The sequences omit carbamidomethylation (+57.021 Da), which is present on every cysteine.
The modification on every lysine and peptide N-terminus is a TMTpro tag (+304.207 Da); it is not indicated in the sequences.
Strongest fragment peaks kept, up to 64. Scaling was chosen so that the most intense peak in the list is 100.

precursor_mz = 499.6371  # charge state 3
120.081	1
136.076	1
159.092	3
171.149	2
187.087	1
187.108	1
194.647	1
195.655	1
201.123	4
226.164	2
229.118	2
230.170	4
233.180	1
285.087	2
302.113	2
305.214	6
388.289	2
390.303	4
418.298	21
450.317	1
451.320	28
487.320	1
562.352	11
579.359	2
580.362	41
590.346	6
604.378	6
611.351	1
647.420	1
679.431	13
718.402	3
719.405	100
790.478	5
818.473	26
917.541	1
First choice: IWDVVEK, confident, 99%
Modified residues: only the fixed ones | Formula: C58[13C]14H115N11[15N]4O18 | Monoisotopic mass: 1495.8896 Da | Explained intensity: 89% | Residues the ladder does not order: none
Annotated peaks:
719.405  b(3)
580.362  y(2)
451.320  y(1)
818.473  b(4)
418.298  b(1)
679.431  y(3)
562.352  y(2)-H2O
604.378  b(2)
305.214  tag ion
790.478  a(4)
390.303  a(1)
201.123  internal VE-CO
159.092  imm. W
302.113  internal WD
229.118  internal VE
226.164  y(1) 2+
917.541  b(5)

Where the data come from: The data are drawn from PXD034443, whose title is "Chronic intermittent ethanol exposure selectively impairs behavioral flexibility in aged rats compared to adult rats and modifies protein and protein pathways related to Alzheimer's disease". Taxonomy: Rattus norvegicus. Experimental condition: material: hippocampus; time: young adult (8 weeks old at start); tmt mix: ethanol gavage and water gavage rats; fraction: 9. The digesting enzyme was trypsin. The data come from Q Exactive HF.